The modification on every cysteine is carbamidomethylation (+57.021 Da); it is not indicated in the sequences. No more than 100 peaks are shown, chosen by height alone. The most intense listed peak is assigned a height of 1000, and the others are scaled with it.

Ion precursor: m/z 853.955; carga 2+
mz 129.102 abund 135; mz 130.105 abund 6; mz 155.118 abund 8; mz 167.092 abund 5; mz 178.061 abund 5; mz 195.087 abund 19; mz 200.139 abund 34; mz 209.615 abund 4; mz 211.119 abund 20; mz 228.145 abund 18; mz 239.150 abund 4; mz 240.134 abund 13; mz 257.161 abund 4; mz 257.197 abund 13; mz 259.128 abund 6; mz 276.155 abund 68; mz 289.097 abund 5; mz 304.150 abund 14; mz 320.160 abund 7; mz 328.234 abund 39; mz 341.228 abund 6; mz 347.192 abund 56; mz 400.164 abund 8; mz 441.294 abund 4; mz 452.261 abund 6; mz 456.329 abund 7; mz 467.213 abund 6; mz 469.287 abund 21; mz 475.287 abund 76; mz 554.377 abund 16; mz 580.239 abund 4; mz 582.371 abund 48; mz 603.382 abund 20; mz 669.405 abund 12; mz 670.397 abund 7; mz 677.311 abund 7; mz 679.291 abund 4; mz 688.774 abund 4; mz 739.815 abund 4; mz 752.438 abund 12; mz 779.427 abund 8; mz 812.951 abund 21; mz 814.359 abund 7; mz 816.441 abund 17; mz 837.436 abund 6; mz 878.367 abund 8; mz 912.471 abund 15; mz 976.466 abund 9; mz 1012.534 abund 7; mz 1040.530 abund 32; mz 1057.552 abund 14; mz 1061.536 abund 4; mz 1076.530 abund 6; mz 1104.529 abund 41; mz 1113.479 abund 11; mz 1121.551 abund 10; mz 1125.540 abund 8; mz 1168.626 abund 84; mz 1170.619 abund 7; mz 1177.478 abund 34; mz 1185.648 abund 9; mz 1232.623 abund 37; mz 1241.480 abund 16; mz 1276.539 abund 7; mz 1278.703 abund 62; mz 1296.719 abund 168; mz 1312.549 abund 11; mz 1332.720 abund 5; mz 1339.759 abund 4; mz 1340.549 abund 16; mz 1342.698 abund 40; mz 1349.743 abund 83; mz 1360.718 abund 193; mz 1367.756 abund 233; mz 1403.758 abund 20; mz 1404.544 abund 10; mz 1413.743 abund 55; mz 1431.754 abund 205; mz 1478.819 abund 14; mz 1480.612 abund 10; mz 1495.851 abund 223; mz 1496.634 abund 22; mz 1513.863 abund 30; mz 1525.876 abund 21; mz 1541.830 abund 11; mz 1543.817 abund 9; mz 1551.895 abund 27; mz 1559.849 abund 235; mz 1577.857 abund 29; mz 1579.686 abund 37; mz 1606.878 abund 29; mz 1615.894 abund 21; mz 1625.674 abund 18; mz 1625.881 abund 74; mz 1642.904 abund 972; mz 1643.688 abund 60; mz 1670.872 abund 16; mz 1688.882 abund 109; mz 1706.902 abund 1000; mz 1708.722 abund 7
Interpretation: ARLQISM(ox)CQKKAKE (almost certain, 99%)
Mods: oxidation on M7
Backbone bonds with an ion: 12 of 13
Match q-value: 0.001
From protein: Peptidyl-prolyl cis-trans isomerase FKBP5 (FKBP5, Q13451)
Location: 387-400
Peptide ends: one end was not made by the enzyme
Order not fixed by the main ion series: A1-R2
Fragment matches: b2-NH3 at 211.119, b2 at 228.145, y2-NH3 at 259.128, y2 at 276.155, int(KKA) at 328.234, b3 at 341.228, y3 at 347.192, a4 at 441.294, b4-NH3 at 452.261, int(KKAK) at 456.329, b4 at 469.287, y4 at 475.287, a5 at 554.377, b5 at 582.371, y5 at 603.382, b6 at 669.405, b7-CH4SO at 752.438, b7 at 816.441, b8-CH4SO at 912.471, b8 at 976.466, b9-CH4SO at 1040.530, y9-CH4SO at 1061.536, a9 at 1076.530, b9 at 1104.529, y9 at 1125.540, b10-CH4SO at 1168.626, b10 at 1232.623, b11-CH4SO at 1296.719, a11 at 1332.720, b11-H2O at 1342.698, b11 at 1360.718, b12-CH4SO at 1367.756, a12 at 1403.758, b12-H2O at 1413.743, b12 at 1431.754, b13-CH4SO at 1495.851, b13-H2O at 1541.830, b13 at 1559.849, parent at 1706.902

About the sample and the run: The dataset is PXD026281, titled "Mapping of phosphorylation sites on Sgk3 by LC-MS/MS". Origin (species): Homo sapiens. Experimental condition: strain: HEK 293T cells (expression host); material: purified recombinant Sgk3 protein; extract: GluC digest. The proteins were cleaved with Glu-C. Mass spectrometer: Q Exactive. Note that fragments of known charge are reported as if singly charged.